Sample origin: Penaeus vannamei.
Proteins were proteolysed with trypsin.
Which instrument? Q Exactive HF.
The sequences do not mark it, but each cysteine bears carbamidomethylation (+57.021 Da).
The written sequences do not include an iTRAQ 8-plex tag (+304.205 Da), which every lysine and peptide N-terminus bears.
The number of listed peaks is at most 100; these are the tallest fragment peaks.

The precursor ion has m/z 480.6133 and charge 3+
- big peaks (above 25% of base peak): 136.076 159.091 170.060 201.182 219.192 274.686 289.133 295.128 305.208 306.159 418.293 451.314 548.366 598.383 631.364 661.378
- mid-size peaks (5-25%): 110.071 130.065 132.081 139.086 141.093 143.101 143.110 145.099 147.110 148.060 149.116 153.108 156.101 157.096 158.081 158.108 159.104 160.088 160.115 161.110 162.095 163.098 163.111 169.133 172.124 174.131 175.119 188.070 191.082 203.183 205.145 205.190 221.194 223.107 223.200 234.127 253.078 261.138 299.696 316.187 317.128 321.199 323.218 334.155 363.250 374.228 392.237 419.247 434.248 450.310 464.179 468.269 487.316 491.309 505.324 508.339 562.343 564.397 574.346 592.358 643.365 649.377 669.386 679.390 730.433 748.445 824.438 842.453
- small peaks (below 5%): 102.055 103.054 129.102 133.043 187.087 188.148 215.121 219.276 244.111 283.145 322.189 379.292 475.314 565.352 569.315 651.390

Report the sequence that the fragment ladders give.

Converting the precursor at m/z 480.6133 (3+) to neutral mass gives 1438.818 Da.

b series, reading in from the N-terminus, initial value a proton (1.007):
b1 418.293: +417.286 = L/I with the terminal +304.21
b2 505.324: +87.031 = S
b3 592.358: +87.034 = S
b4 679.390: +87.032 = S
b5 842.453: +163.063 = Y
MH+ less water exceeds the last b ion by 579.36, corresponding to a gap that may be F + K(+304.21) (this step gives no order)

Combined: LSSSY[579.36]. These steps give only the mass of each gap. L = Leu or Ile.

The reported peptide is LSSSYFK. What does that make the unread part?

579.36 Da is FK[+304.2054], whose residues add up to 579.369.
Peptide mass: 1438.828 Da (calculated).

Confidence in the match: 0.99
Ions assigned:
451.314  y1+
136.076  Y immonium
598.383  y2+
418.293  b1+
661.378  b4-H2O+
305.208  intact tag
679.390  b4+
574.346  b3-H2O+
505.324  b2+
299.696  y2++
487.316  b2-H2O+
592.358  b3+
824.438  b5-H2O+
842.453  b5+
651.390  a4+